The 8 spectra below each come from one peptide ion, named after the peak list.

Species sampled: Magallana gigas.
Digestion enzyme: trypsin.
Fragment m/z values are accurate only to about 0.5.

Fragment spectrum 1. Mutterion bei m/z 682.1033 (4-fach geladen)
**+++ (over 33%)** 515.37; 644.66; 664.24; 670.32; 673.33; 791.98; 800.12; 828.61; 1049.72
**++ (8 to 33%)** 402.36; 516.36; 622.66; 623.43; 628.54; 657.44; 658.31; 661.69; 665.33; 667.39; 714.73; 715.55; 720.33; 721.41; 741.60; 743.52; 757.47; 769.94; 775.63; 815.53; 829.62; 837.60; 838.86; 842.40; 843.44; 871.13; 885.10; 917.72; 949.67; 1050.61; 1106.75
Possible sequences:
1) YVGHC[+57.0215]LEAANELAGIGIEAEIINLR | 90%
Assignments:
402.36	y3
515.37	y4
628.54	y5
757.47	y6
828.61	y7
741.60	y14++
743.52	b14++
800.12	b15++
885.10	b17++
949.67	b18++
1049.72	b20++
516.36	y4 isotope
829.62	y7 isotope

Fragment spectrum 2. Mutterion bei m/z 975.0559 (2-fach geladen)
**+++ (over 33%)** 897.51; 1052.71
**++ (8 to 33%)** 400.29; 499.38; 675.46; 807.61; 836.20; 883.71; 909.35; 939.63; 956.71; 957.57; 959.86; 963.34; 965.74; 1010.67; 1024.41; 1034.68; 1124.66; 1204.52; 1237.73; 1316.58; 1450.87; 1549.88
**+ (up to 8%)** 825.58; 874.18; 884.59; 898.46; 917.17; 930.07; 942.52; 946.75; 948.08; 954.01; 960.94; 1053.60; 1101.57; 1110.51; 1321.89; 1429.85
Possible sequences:
1) TVLVAEVLNIPTAEVPQR | 90%
Assignments:
400.29	y3
499.38	y4
897.51	y8
1010.67	y9
1124.66	y10
1237.73	y11
825.58	b8
939.63	b9
1052.71	b10
1321.89	b13
1450.87	b14
1549.88	b15
807.61	b8-H2O
1034.68	b10-H2O
898.46	y8 isotope
1053.60	b10 isotope

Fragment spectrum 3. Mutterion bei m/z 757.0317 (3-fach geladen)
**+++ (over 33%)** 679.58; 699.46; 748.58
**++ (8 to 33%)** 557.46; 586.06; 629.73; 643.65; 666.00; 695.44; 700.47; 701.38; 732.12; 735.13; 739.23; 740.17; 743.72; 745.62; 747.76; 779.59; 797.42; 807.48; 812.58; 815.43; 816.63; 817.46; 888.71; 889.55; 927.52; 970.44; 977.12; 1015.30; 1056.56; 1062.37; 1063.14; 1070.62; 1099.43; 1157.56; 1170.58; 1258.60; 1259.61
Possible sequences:
1) YRMENLYEGPDDDVAAIAVK | 90%
Assignments:
557.46	y11++
1170.58	y12
586.06	y12++
732.12	y14++
807.48	b6
970.44	b7
1099.43	b8
977.12	b17++
1062.37	b19++
779.59	y15-H2O++

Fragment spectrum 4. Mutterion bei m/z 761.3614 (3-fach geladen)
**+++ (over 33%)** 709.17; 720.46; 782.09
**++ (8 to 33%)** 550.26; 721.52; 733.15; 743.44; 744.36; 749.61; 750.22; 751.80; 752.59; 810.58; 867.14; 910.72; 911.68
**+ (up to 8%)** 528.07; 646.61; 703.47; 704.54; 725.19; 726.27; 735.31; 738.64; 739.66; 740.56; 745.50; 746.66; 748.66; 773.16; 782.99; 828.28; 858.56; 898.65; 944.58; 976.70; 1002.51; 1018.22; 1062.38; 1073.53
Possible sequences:
1) TPVSQDEASSAFDNIGLSQSTK | 90%
Assignments:
550.26	y5
720.46	y7
828.28	b8
1002.51	b10
1073.53	b11
782.09	b15++
810.58	b16++
867.14	b17++
910.72	b18++
721.52	y7 isotope

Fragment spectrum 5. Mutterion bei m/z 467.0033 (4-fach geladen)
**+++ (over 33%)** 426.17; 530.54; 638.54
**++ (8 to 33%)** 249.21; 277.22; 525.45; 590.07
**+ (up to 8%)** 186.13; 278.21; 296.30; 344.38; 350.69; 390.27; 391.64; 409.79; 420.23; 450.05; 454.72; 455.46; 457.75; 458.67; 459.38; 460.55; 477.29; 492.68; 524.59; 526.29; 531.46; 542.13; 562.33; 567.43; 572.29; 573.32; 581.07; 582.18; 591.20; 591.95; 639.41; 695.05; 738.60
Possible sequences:
1) FEISLPEGVKPNLEHR | 90%
Assignments:
525.45	y9++
590.07	y10++
638.54	y11++
426.17	y11+++
695.05	y12++
738.60	y13++
530.54	y14+++
277.22	b2
390.27	b3
572.29	b5-H2O
249.21	a2

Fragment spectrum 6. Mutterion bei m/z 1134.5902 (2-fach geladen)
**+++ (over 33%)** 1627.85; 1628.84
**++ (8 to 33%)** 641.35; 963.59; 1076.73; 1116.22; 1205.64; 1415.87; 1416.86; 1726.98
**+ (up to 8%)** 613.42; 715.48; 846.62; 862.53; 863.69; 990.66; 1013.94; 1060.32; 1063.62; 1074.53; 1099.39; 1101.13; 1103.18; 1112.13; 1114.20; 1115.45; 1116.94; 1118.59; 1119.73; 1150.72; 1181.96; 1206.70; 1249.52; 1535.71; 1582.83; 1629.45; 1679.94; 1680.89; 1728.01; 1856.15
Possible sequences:
1) LEGLEVPDPIMEVINEELTK | 90%
Assignments:
846.62	y7
1074.53	y9
1205.64	y10
1415.87	y12
1627.85	y14
1726.98	y15
1856.15	y16
641.35	b6
1063.62	b10
1535.71	b14
715.48	y6-H2O
613.42	a6
1206.70	y10 isotope
1416.86	y12 isotope
1628.84	y14 isotope
1728.01	y15 isotope

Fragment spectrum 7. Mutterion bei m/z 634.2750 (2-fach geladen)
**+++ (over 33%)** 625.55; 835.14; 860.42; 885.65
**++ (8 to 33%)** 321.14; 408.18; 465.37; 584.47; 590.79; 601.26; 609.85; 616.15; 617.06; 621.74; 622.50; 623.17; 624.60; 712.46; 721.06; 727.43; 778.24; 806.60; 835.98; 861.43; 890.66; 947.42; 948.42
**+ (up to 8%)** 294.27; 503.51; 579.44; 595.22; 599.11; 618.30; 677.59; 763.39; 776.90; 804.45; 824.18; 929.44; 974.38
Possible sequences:
1) C[+57.0215]C[+57.0215]SPPSGLDFK | 99%
Assignments:
294.27	y2
579.44	y5
763.39	y7
860.42	y8
947.42	y9
321.14	b2
408.18	b3
974.38	b9
929.44	y9-H2O
625.55	prec-H2O++
861.43	y8 isotope
948.42	y9 isotope

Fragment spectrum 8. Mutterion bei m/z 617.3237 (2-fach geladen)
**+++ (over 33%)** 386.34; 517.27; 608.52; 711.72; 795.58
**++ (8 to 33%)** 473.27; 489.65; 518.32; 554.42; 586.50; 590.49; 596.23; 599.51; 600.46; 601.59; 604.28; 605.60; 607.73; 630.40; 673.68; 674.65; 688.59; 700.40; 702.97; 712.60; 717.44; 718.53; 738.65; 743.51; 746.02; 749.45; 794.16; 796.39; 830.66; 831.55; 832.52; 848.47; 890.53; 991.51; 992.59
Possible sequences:
1) NQTFLLMPNR | 99%
Assignments:
386.34	y3
517.27	y4
630.40	y5
743.51	y6
890.53	y7
991.51	y8
604.28	b5
717.44	b6
848.47	b7
473.27	b4-H2O
700.40	b6-NH3
608.52	prec-H2O++
518.32	y4 isotope
718.53	b6 isotope
992.59	y8 isotope